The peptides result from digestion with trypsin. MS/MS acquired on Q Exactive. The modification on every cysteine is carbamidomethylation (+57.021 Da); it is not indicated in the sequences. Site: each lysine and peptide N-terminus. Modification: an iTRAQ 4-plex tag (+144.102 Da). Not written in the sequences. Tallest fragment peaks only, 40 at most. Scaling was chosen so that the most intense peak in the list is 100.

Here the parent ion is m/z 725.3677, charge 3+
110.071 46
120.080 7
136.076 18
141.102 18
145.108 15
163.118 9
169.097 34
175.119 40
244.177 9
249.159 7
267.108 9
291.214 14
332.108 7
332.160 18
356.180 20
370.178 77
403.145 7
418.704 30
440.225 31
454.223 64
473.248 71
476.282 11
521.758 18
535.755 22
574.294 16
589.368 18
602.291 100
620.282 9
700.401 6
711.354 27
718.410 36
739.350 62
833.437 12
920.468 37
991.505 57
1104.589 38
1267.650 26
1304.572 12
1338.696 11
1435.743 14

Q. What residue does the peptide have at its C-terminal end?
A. R, arginine.

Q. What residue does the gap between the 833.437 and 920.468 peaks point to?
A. Observed 87.031, residue mass 87.032, matched to serine (S).

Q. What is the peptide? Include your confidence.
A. VNDEHPAYLASDEITTVR, probability 0.99

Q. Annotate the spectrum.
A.
b4: 602.291
b5 2+: 370.178
b3: 473.248
b7 2+: 454.223
b5: 739.350
y9: 991.505
imm. H: 110.071
y1: 175.119
y10: 1104.589
y8: 920.468
y6: 718.410
internal PA: 169.097
b6 2+: 418.704
a5: 711.354
y11: 1267.650
b8 2+: 535.755
imm. Y: 136.076
internal PA-CO: 141.102
internal PAY: 332.160
y5: 589.368
a4: 574.294
cleaved tag: 145.108
y13: 1435.743
y7: 833.437
y4: 476.282
y12: 1338.696
internal EH: 267.108
b1: 244.177
internal ASDE: 403.145
internal SDE: 332.108
y6-H2O: 700.401

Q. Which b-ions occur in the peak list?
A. b1, b3, b4, b5, b6, b7 and b8.

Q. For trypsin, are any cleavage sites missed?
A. Count: 0.

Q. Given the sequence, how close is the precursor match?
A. The deviation from the calculated m/z of 725.3664 is +1.8 ppm.